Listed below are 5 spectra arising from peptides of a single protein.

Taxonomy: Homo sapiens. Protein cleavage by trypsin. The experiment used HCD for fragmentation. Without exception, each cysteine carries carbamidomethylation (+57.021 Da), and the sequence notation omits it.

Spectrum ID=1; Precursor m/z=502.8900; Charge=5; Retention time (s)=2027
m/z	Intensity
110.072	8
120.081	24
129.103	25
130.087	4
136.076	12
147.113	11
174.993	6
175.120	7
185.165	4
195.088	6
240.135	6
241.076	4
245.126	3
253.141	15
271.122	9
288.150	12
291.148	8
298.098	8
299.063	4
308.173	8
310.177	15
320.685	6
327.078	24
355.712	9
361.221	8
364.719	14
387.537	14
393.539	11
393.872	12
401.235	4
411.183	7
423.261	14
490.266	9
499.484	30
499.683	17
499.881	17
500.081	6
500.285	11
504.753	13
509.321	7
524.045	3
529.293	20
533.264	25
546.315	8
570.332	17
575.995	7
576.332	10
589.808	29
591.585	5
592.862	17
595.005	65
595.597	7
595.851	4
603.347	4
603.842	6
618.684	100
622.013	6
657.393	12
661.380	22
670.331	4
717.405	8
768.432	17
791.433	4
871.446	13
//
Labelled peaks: 175.12 y1 +R, 361.22 y3 +VS, 490.27 y4 +E, 603.35 y5 +L, 592.86 y11 2+, 576.00 y16 3+, 595.01 y17 3+ +G, 618.68 y18 3+ +A, 661.38 y19 3+ +K, 288.15 b2 +MR, 401.24 b3 +I, 529.29 b4 +Q, 657.39 b5 +K, 364.72 b6 2+ +A, 717.41 b20 3+, 245.13 y2-NH3, 271.12 b2-NH3, 320.69 b5-NH3 2+, 355.71 b6-H2O 2+, 499.48 precursor-NH3 5+, 499.68 precursor-NH3 5+ iso1, 499.88 precursor-NH3 5+ iso2, 500.08 precursor-NH3 5+ iso3, 576.33 y16 3+ iso1
Hits:
#1 MRIQKAGGNVRDGRVLGVLEVSR, 0.99

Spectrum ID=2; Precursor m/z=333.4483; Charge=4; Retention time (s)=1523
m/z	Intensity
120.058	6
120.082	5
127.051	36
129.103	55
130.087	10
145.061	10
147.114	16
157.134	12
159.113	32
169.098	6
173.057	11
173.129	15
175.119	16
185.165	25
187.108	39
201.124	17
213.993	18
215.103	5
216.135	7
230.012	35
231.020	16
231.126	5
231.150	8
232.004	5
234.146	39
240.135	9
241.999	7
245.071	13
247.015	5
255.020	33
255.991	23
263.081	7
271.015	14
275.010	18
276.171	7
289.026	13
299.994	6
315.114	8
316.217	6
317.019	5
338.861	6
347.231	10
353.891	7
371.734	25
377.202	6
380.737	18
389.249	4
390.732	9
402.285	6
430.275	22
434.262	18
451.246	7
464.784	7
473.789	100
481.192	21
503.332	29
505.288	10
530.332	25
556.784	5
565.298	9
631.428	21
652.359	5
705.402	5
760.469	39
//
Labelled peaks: 175.12 y1 +R, 402.29 y3 +VK, 503.33 y4 +T, 631.43 y5 +K, 316.22 y5 2+, 760.47 y6 +E, 380.74 y6 2+, 430.28 y7 2+ +V, 473.79 y8 2+ +S, 530.33 y9 2+ +I, 353.89 y9 3+, 173.06 b2 +GD, 371.73 y6-H2O 2+, 464.78 y8-H2O 2+, 145.06 a2
Hits:
#1 GDVISVEKTVKR, 0.99

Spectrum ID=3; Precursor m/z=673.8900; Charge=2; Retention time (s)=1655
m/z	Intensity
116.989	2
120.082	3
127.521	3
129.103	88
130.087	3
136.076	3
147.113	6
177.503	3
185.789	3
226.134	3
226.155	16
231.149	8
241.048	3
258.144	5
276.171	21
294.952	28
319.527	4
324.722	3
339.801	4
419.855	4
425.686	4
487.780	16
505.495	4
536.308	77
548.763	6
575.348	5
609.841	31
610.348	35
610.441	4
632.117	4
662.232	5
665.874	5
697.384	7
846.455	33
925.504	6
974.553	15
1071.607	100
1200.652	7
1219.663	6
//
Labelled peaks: 147.11 y1 +K, 575.35 y5, 846.46 y8 +GDV, 974.55 y9 +K, 487.78 y9 2+, 609.84 y11 2+ +FP, 276.17 b2 +KF, 1071.61 b10, 536.31 b10 2+, 1200.65 b11 +E, 129.10 y1-H2O, 130.09 y1-NH3, 258.14 y2-H2O, 226.16 PK internal, 120.08 imm F, 610.35 y11 2+ iso1
Hits:
#1 KFPKGDVISVEK, 0.99

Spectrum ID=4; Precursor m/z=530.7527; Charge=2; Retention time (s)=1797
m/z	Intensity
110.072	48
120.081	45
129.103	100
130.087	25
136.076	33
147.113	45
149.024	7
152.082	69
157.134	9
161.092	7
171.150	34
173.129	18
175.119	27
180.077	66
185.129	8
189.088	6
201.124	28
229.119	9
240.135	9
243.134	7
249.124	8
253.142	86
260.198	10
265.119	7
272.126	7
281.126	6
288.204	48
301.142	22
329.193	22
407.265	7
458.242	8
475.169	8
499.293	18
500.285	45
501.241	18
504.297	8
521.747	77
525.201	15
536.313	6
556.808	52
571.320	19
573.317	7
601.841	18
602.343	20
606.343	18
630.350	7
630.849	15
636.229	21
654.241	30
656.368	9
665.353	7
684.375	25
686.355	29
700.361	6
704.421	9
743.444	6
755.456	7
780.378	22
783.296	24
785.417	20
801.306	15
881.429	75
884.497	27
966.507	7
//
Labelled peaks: 147.11 y1 +K, 260.20 y2 +L, 407.27 y3 +F, 536.31 y4 +E, 665.35 y5 +E, 780.38 y6 +D, 881.43 y7 +T, 180.08 b1 +[Acetyl]-H, 281.13 b2 +T, 525.20 b4 +DE, 654.24 b5 +E, 801.31 b6 +F, 129.10 y1-H2O, 130.09 y1-NH3, 636.23 b5-H2O, 783.30 b6-H2O, 152.08 a1, 521.75 precursor-H2O 2+, 475.17 TDEE internal, 110.07 imm H, 120.08 imm F
Hits:
#1 [Acetyl]-HTDEEFLK, 0.99

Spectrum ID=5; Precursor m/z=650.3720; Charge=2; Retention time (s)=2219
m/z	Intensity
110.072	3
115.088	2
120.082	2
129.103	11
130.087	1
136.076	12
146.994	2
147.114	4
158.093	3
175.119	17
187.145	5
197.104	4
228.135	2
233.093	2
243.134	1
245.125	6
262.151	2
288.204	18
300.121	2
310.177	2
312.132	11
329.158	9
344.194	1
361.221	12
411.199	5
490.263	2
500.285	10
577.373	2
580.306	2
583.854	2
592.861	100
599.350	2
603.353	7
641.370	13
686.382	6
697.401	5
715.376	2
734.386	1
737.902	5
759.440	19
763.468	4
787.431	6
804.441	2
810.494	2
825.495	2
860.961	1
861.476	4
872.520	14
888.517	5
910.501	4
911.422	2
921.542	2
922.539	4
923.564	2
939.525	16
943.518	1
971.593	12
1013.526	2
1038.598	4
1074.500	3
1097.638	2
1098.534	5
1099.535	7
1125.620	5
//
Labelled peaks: 175.12 y1 +R, 262.15 y2 +S, 361.22 y3 +V, 490.26 y4 +E, 603.35 y5 +L, 759.44 y7 +GV, 872.52 y8 +L, 971.59 y9 +V, 592.86 y11 2+ +GR, 329.16 b3 +DGR, 697.40 b7, 810.49 b8 +L, 939.53 b9 +E, 1038.60 b10 +V, 1125.62 b11 +S, 158.09 y1-NH3, 245.13 y2-NH3, 344.19 y3-NH3, 583.85 y11-H2O 2+, 312.13 b3-NH3, 411.20 b4-NH3, 1097.64 a11, 641.37 precursor-H2O 2+, 243.13 LE internal
Hits:
#1 DGRVLGVLEVSR, 0.99

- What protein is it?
  Integrin-linked kinase-associated serine/threonine phosphatase 2C (ILKAP, Q9H0C8).

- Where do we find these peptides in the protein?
  KFPKGDVISVEK (174-185), GDVISVEKTVKR (178-189), HTDEEFLK (197-204), MRIQKAGGNVRDGRVLGVLEVSR (269-291), DGRVLGVLEVSR (280-291).

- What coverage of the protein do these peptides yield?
  Covered: 47 of 392 residues = 12%.